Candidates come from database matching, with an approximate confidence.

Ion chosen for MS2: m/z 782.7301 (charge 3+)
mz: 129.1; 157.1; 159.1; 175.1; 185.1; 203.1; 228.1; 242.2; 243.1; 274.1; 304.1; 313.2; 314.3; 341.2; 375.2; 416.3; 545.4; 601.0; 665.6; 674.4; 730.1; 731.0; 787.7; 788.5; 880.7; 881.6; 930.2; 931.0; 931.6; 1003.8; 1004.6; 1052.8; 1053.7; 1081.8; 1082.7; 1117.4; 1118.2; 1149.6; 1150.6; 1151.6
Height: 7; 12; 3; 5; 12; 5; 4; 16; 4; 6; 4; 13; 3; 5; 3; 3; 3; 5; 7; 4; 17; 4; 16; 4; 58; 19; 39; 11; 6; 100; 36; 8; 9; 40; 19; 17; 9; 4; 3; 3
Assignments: y15^2 1003.8 | y13^2 880.7 | y17^2 1081.8 | y14^2 930.2 | y11^2 730.1 | y18^2 1117.4 | b3 242.2 | y12^2 787.7 | a4 313.2 | b2 185.1 | a2 or y1-H2O 157.1 | y10^2 665.6 | y1 175.1 | b4 341.2 | y9^2 601.0 | y5 674.4 | y3 416.3 | imm(W) 159.1 | y4 545.4
Peptide: LAGVFVWDEERIQEEELQR - 99%
Mods: none
Molecular formula: C104H160N28O34
Theoretical neutral mass: 2345.1652 Da
Error: +1.4 ppm
Cleavages seen: 14 of 18
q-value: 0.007
Organism: Homo sapiens
Specificity: one end was not made by the enzyme
Residues whose order the peaks leave open: R11-E14, L17-Q18

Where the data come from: The sample material stems from Homo sapiens. Conditions of this sample: strain: HEK293T; material: cells; extract: GFP-Trap immunoprecipitate, on-bead tryptic digest. Proteins were subjected to digestion with trypsin. The peptide ions were fragmented by HCD; the mass spectrometer was Orbitrap Fusion. Fragment m/z values are accurate only to about 0.5.